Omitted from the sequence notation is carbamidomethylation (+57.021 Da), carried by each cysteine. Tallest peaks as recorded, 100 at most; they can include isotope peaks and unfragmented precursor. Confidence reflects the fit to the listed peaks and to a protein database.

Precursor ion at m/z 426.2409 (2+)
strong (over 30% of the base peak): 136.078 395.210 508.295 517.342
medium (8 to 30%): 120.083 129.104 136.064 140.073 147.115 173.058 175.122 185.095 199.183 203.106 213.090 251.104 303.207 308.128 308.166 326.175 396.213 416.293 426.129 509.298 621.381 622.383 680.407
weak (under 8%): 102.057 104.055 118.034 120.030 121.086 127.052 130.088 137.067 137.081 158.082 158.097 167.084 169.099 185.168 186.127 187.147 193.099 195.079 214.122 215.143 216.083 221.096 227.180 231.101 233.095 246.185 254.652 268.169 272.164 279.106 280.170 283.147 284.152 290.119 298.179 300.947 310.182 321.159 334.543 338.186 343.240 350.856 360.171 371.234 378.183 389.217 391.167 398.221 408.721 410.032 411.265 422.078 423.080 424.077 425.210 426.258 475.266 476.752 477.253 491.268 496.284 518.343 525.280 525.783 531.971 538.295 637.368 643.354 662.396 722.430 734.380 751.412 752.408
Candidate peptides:
* ETIIGYR, probability 99%
Molecular formula: C38H62N10O12; Intensity explained: 49%; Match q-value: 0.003; Protein's organism: Brochothrix thermosphacta; Precursor neutral mass: 850.467 Da
Fragment assignments: 102.057 [a1], 136.078 [Imm-Y], 137.081 [Imm-Y iso1], 158.097 [y1-NH3], 175.122 [y1], 187.147 [int(TI-CO)], 193.099 [int(GY-CO)], 199.183 [int(II-CO)], 203.106 [a2], 213.090 [b2-H2O], 215.143 [int(TI)], 221.096 [int(GY)], 227.180 [int(II)], 231.101 [b2], 254.652 [y4++], 321.159 [y2-NH3], 326.175 [b3-H2O], 338.186 [y2], 378.183 [y3-NH3], 395.210 [y3], 396.213 [y3 iso1], 491.268 [y4-NH3], 496.284 [b5-H2O], 508.295 [y4], 509.298 [y4 iso1], 621.381 [y5], 622.383 [y5 iso1], 722.430 [y6]

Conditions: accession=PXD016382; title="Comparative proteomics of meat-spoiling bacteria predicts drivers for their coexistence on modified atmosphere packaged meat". The sample was digested using trypsin. Tandem mass spectra were obtained on Q Exactive HF-X by means of HCD fragmentation.